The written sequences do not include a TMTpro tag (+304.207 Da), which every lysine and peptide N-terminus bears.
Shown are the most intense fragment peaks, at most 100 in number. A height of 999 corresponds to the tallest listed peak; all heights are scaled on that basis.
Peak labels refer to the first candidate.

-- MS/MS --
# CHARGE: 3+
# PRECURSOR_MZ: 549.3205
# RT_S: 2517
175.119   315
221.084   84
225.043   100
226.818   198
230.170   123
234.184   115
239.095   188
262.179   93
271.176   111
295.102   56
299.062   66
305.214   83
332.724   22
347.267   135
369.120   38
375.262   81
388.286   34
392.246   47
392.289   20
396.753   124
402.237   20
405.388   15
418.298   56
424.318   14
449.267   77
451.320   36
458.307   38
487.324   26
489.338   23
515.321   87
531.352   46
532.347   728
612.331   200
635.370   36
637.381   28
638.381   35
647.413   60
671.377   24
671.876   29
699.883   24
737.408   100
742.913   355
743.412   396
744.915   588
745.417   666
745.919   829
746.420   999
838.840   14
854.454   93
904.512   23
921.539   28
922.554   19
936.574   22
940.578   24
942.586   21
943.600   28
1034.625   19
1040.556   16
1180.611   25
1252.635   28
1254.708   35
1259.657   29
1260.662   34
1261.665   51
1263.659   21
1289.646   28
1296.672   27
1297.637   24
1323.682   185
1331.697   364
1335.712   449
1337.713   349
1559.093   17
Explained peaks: 175.119 (y1), 305.214 (whole tag), 332.724 (y3 2+), 392.246 (b1), 396.753 (y4 2+), 449.267 (b2), 612.331 (b3), 647.413 (y3-NH3), 854.454 (b5), 904.512 (y5-NH3), 921.539 (y5), 1034.625 (y6), 1254.708 (y8)
First choice: SGYLEQGKR
Match probability: 0.90
Next best: none in contention
Modified residues: only the fixed ones | Precursor mass error: -2.9 ppm | Bond coverage: 7 of 8 | Measured neutral mass: 1644.940 Da | Order taken from the database: G7-K8

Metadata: The peptides come from proteins digested with trypsin. These spectra were measured on Orbitrap Fusion Lumos.